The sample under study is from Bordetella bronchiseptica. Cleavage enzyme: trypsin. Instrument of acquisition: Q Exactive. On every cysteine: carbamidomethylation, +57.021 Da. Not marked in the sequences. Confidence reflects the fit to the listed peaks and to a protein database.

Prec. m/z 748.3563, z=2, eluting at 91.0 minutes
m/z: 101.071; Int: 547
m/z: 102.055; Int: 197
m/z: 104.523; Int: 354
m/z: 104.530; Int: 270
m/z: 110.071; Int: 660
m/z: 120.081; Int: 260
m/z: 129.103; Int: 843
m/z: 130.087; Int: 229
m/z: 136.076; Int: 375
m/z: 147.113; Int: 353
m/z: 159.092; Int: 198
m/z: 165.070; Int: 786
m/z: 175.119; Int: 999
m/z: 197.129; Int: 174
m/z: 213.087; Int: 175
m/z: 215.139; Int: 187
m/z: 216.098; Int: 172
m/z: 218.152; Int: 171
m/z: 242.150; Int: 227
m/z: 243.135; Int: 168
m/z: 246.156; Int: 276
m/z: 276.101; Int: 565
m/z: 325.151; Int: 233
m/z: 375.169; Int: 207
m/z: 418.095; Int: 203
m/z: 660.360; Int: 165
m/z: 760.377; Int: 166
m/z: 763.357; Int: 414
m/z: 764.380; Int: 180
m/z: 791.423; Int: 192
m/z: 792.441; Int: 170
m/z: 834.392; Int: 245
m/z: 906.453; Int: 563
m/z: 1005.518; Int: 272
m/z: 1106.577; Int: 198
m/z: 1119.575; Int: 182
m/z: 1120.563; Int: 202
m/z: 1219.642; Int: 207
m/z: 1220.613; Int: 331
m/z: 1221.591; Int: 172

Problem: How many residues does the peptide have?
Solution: Residue count: 13.

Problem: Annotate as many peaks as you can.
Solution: 175.119 [y1]; 276.101 [b2]; 906.453 [y8]; 101.071 [imm. Q]; 1220.613 [y11]; 1005.518 [y9]; 1106.577 [y10]; 102.055 [imm. E]; 791.423 [y7]

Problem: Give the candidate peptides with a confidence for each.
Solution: M[Oxidation]QNTVDESSLVTR
Chance of being right: 99%

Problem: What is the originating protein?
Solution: Transcriptional regulator, TetR family (L490_0317, A0ABR4R8V6), residues 24 to 36.